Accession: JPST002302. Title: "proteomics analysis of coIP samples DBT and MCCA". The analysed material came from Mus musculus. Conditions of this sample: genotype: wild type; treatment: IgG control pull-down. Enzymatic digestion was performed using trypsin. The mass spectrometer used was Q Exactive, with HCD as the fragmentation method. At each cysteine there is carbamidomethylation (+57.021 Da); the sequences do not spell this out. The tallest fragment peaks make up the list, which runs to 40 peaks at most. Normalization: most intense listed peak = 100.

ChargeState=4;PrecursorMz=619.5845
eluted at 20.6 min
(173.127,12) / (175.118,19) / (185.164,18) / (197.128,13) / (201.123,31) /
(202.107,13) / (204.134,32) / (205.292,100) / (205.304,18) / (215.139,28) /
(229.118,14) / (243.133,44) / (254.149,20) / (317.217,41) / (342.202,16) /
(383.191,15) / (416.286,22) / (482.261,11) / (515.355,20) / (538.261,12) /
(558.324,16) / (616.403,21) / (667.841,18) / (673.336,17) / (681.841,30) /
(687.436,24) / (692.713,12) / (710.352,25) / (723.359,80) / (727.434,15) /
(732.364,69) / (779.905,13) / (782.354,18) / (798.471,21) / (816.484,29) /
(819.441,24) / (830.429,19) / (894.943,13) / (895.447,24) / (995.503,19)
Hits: {"ATVEHQENRPSLTPVEATVVLGK": "probable, 90%"}
Calculated monoisotopic mass: 2474.3129 Da; Intensity explained: 59%; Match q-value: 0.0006; Protein match: [Pyruvate dehydrogenase (acetyl-transferring)] kinase isozyme 4, mitochondrial (Pdk4, O70571); Residues: 262-284; Taxon: Mus musculus; Precursor neutral mass: 2474.309 Da
Peak labels:
(173.127,12) [int(TV-CO)] / (175.118,19) [?] / (185.164,18) [?] / (197.128,13) [int(PV)] / (201.123,31) [int(TV)] /
(202.107,13) [?] / (204.134,32) [y2] / (205.292,100) [?] / (205.304,18) [?] / (215.139,28) [int(LT)] /
(229.118,14) [int(VE)] / (243.133,44) [?] / (254.149,20) [b3-H2O] / (317.217,41) [y3] / (342.202,16) [?] /
(383.191,15) [b4-H2O] / (416.286,22) [y4] / (482.261,11) [?] / (515.355,20) [y5] / (538.261,12) [b5] /
(558.324,16) [?] / (616.403,21) [y6] / (667.841,18) [?] / (673.336,17) [?] / (681.841,30) [b12++] /
(687.436,24) [y7] / (692.713,12) [?] / (710.352,25) [?] / (723.359,80) [b13-H2O++] / (727.434,15) [?] /
(732.364,69) [b13++] / (779.905,13) [?] / (782.354,18) [?] / (798.471,21) [y8-H2O] / (816.484,29) [y8] /
(819.441,24) [?] / (830.429,19) [b15++] / (894.943,13) [b16++] / (895.447,24) [b16++ 13C] / (995.503,19) [?]